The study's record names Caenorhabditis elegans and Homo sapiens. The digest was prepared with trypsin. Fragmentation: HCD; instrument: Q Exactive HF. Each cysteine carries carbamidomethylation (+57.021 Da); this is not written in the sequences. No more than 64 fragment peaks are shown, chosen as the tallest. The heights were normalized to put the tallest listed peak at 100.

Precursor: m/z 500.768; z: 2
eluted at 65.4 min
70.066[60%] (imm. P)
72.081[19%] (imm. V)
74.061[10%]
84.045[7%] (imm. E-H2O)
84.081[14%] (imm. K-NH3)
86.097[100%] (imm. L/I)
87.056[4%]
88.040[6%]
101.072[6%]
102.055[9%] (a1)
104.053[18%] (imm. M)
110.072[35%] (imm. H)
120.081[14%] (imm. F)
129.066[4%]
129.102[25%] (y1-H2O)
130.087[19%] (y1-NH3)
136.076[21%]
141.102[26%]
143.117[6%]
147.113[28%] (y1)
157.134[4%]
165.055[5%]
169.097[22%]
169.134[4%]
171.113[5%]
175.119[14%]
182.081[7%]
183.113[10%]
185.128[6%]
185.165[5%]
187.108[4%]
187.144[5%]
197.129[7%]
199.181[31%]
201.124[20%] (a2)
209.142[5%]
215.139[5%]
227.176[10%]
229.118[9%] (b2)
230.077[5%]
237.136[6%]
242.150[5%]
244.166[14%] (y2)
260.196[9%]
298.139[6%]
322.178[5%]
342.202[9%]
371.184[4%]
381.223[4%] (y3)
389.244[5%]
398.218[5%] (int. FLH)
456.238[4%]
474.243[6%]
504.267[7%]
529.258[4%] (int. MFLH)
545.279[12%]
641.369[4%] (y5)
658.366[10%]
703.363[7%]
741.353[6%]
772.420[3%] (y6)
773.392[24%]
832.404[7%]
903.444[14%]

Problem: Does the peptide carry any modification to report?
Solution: No modification to report.

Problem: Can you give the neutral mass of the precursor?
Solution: The expression (m/z − 1.00728) × 2 evaluates to 999.521 Da.

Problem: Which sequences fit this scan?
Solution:
1) EVMFLHPK: 95%

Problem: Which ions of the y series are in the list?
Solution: y1, y2, y3, y5 and y6.

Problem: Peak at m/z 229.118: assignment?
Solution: The ion b2 gives the peak at m/z 229.118; it corresponds to the first 2 residues (EV), charge 1+.